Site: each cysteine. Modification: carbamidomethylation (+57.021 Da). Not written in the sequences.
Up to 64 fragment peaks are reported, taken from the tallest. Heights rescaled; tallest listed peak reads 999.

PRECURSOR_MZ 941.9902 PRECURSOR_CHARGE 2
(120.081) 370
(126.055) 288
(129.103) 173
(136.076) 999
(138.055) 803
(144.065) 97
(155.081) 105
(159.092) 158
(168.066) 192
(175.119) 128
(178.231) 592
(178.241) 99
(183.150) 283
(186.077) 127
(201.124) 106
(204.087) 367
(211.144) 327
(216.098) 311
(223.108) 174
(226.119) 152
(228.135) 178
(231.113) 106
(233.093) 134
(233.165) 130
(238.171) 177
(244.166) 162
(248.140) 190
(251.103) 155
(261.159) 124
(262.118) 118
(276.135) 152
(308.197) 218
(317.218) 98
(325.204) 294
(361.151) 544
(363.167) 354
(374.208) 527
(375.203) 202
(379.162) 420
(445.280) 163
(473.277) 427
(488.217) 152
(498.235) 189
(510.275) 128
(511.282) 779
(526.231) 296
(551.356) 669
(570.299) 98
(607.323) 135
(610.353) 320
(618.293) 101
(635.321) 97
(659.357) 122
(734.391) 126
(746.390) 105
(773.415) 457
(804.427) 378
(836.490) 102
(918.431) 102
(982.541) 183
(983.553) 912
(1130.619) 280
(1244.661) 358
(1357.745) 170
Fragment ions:
ion	m/z
y2	238.171
y3	325.204
y4	511.282
y5	610.353
y6	773.415
y8	983.553
y9	1130.619
y10	1244.661
y11	1357.745
b2	251.103
b3	379.162
b4	526.231
b2-H2O	233.093
b3-H2O	361.151
a2	223.108
a4	498.235
internal PI-CO	183.150
internal PI	211.144
internal SQ	216.098
internal IN	228.135
internal FI-CO	233.165
internal QF-CO	248.140
internal FI	261.159
internal NF	262.118
internal QF	276.135
internal SQF	363.167
internal PIY	374.208
internal FIN	375.203
internal PIYV	473.277
internal PIYVW	659.357
internal PIYVWS	746.390
F immonium	120.081
Y immonium	136.076
W immonium	159.092
Shortlist:
1) YSQFINFPIYVWSSK[Label:2H(4)] (0.99)
Formula: C93H123[2H]4N19O23
Precursor mass error: +2.9 ppm
Cleavages seen: 11 of 14
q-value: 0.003
Species: Homo sapiens
Order not shown by the fragments: Y1-S2, P8-I9, S14-K15

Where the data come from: The sample was prepared from Homo sapiens. Sample conditions: material: annulus fibrosus; clinical group: adolescent idiopathic scoliosis (young, non-degenerated); treatment: ex vivo explant culture with heavy arginine and lysine in hypoxia (1% oxygen); time: 7 days; medium: arginine- and lysine-free alpha-MEM with 10% dialysed FBS, Arg6 and Lys4. Proteolysis: trypsin. Mass spectrometer: Orbitrap Fusion Lumos. Fragmentation method: HCD.